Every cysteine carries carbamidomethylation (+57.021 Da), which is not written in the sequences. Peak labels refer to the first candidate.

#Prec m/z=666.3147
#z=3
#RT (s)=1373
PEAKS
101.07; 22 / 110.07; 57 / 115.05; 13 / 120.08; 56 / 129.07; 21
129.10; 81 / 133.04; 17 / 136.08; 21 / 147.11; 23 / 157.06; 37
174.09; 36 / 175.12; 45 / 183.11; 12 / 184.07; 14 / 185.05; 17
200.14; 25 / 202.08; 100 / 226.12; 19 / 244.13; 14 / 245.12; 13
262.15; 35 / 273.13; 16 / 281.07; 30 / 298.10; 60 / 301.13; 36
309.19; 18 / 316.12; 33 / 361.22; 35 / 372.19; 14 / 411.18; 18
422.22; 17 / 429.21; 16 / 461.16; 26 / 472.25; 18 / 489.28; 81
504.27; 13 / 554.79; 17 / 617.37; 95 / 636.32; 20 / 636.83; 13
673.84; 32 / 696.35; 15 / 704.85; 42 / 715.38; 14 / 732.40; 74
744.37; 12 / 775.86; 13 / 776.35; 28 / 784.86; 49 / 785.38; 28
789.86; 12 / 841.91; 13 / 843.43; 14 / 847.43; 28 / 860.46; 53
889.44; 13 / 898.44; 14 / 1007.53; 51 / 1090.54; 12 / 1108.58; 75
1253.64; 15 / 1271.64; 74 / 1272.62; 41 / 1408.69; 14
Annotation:
175.12 → y1 +R
262.15 → y2 +S
361.22 → y3 +V
489.28 → y4 +Q
617.37 → y5 +K
309.19 → y5++
732.40 → y6 +D
860.46 → y7 +Q
1007.53 → y8 +F
504.27 → y8++
1108.58 → y9 +T
554.79 → y9++
1271.64 → y10 +Y
636.32 → y10++
1408.69 → y11 +H
704.85 → y11++
784.86 → y12++ +C
898.44 → y14++ +NI
202.08 → b2 +NS
316.12 → b3 +N
429.21 → b4 +I
245.12 → y2-NH3
472.25 → y4-NH3
843.43 → y7-NH3
422.22 → y7-NH3++
1253.64 → y10-H2O
696.35 → y11-NH3++
775.86 → y12-H2O++
776.35 → y12-NH3++
184.07 → b2-H2O
185.05 → b2-NH3
174.09 → a2
244.13 → internal DK
273.13 → internal HY-CO
298.10 → internal CH
301.13 → internal HY
372.19 → internal QDK
461.16 → internal CHY
101.07 → imm Q
110.07 → imm H
120.08 → imm F
133.04 → imm C(cam)
136.08 → imm Y
Rank 1: NSNICHYTFQDKQVSR, probability 0.99
PTMs: only the fixed ones
Chemical formula: C84H129N27O28S
Monoisotopic mass: 1995.9221 Da
Precursor error: +0.1 ppm
Share of listed intensity explained: 75%
Bonds covered: 14 of 15
Order not shown by the fragments: N1-S2

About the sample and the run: Sample conditions: run type: standard. Method used for fragmentation: HCD. The peptides are synthetic standards.